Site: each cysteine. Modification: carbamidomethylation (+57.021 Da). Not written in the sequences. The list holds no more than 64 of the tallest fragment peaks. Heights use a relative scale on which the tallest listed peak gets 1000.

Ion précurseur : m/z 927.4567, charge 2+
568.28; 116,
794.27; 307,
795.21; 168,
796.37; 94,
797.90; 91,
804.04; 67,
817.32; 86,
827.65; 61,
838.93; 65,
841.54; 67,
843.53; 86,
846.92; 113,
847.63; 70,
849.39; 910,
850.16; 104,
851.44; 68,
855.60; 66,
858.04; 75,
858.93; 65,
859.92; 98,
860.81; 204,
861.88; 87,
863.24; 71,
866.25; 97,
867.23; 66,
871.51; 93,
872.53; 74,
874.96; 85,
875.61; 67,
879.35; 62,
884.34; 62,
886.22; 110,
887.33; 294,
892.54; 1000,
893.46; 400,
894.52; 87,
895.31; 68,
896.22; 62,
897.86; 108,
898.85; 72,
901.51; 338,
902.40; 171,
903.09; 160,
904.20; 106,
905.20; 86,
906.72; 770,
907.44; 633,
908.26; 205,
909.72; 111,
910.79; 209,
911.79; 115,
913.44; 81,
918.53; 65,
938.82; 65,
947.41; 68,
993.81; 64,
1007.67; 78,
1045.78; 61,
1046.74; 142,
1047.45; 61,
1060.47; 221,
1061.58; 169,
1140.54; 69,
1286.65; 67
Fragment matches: no assignments
Match: unknown

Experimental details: Peptides were produced with trypsin as the protease. The fragments were produced by CID. Low-resolution MS/MS; allow 0.5 m/z on fragment masses.